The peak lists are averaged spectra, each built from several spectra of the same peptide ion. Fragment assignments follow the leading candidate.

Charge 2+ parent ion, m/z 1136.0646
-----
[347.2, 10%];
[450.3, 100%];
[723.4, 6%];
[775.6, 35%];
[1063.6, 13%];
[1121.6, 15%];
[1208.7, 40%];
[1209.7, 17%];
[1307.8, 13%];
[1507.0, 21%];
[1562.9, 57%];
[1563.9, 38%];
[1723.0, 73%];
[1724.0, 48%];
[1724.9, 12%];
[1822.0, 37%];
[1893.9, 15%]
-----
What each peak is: 347.2 (y(3) +ATR), 775.6 (y(7)), 1121.6 (y(10) +C[+57.0215]AD), 1208.7 (y(11) +S), 1307.8 (y(12) +V), 1562.9 (y(15) +GPT), 1723.0 (y(16) +C[+57.0215]), 1822.0 (y(17) +V), 450.3 (b(5)), 1063.6 (b(11)), 1209.7 (y(11) iso1), 1563.9 (y(15) iso1), 1724.0 (y(16) iso1)
ID: AAVHAVC[+57.0215]GPTVSC[+57.0215]ADITTLATR
Probability: 90%
Modifications: carbamidomethylation on C7 and carbamidomethylation on C13
Elemental formula: C94H159N29O32S2
Monoisotopic mass: 2270.1147 Da
Intensity explained: 90%
Cleavages seen: 8 of 21

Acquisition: Sample from Zea mays. Fragmentation mode: HCD. Fragment m/z values are accurate only to about 0.5.